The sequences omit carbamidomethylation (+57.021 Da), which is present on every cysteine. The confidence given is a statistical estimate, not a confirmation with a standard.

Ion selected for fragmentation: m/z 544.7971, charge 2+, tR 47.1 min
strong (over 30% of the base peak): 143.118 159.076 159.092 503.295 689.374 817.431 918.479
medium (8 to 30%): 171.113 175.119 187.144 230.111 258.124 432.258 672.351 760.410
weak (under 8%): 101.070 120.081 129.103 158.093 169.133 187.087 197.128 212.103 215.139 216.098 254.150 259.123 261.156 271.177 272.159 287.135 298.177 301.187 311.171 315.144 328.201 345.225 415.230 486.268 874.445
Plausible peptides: {"GITGAWASGIR": 0.99}
PTMs: none
Chemical formula: C48H77N15O14
Theoretical neutral mass: 1087.5774 Da
Order not shown by the fragments: G1-I2, G9-I10
Peak assignments: 143.12 (a2) | 158.09 (y1-NH3) | 159.08 (internal-TG) | 159.09 (immonium W) | 171.11 (b2) | 175.12 (y1) | 187.14 (internal-IT-CO) | 197.13 (internal-IT-H2O) | 212.10 (internal-TGA-H2O) | 215.14 (internal-IT) | 216.10 (internal-ASG) | 230.11 (internal-TGA) | 254.15 (b3-H2O) | 258.12 (internal-AW) | 271.18 (y2-NH3) | 272.16 (b3) | 311.17 (b4-H2O) | 315.14 (internal-GAW) | 328.20 (y3-NH3) | 345.23 (y3) | 415.23 (y4-NH3) | 432.26 (y4) | 486.27 (y5-NH3) | 503.30 (y5) | 672.35 (y6-NH3) | 689.37 (y6) | 760.41 (y7) | 817.43 (y8) | 918.48 (y9)

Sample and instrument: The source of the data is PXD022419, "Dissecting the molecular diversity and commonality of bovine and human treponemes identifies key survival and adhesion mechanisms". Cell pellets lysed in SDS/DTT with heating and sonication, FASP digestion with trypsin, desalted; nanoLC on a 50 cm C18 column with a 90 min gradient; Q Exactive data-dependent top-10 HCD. The sample: material: cell pellet. The peptides result from digestion with trypsin. Measured on Q Exactive.